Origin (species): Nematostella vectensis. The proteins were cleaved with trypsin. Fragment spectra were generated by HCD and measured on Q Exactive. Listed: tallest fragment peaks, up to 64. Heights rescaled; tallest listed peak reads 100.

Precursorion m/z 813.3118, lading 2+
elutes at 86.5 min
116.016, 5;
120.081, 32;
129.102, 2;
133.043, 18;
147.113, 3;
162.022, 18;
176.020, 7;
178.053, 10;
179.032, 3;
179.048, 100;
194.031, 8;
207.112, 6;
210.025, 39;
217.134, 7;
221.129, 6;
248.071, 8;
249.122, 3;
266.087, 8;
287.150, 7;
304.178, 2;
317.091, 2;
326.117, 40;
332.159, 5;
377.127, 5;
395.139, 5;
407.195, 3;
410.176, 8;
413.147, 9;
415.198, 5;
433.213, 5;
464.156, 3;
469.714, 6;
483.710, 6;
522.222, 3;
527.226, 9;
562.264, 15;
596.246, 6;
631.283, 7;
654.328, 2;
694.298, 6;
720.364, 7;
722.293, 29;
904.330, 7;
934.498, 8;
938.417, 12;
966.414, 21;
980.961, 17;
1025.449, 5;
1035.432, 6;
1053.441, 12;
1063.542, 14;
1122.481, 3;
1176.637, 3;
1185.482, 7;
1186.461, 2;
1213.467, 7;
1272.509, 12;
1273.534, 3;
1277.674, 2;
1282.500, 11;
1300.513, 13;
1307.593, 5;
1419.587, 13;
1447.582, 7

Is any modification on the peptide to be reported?
Yes, it is modified: carbamidomethylation on C5, carbamidomethylation on C9 and carbamidomethylation on C12.

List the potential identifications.
- FREEC[Carbamidomethyl]PFSC[Carbamidomethyl]SFC[Carbamidomethyl]	99%

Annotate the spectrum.
y1+ 179.048; y2+ 326.117; immonium F 120.081; b5+ 722.293; b7+ 966.414; immonium C(cam) 133.043; b4+ 562.264; b10+ 1300.513; a11+ 1419.587; a10+ 1272.509; b8+ 1053.441; a7+ 938.417; b10-H2O+ 1282.500; b8++ 527.226; y3+ 413.147; SC[Carbamidomethyl] internal 248.071; b6++ 410.176; a9+ 1185.482; b11+ 1447.582; y7+ 904.330; b9+ 1213.467; b2-NH3+ 287.150; b7++ 483.710; b8-H2O+ 1035.432; a5+ 694.298; a8+ 1025.449; b3+ 433.213; PFS internal 332.159; y3-H2O+ 395.139; b2+ 304.178

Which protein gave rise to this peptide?
ShKT domain-containing protein (NEMVEDRAFT_v1g240969, A7RVH8), residues 122 to 133.